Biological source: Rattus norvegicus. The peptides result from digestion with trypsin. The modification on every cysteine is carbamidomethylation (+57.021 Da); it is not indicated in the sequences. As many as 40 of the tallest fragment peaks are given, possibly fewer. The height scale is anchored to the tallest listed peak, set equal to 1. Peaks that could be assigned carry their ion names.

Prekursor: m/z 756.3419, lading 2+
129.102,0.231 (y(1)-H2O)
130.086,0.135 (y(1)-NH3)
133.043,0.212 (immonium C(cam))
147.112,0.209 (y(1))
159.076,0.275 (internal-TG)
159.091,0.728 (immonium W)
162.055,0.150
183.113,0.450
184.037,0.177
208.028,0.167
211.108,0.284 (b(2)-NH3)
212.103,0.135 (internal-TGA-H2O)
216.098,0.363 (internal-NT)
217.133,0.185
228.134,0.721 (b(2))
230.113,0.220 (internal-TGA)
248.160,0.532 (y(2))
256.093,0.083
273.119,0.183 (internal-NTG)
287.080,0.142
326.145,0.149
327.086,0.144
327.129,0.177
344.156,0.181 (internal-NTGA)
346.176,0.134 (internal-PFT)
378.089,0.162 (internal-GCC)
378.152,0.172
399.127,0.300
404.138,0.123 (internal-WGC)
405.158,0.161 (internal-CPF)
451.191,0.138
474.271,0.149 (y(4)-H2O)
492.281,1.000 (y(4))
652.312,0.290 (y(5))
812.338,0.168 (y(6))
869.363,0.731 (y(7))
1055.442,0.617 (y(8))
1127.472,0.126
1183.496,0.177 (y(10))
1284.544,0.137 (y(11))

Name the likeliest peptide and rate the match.
LNTGAWGCCPFTK
Posterior probability: 99%

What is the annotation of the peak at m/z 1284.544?
The ion at m/z 1284.544 is y(11), corresponding to the last 11 residues (TGAWGCCPFTK), charge 1+.

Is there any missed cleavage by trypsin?
No.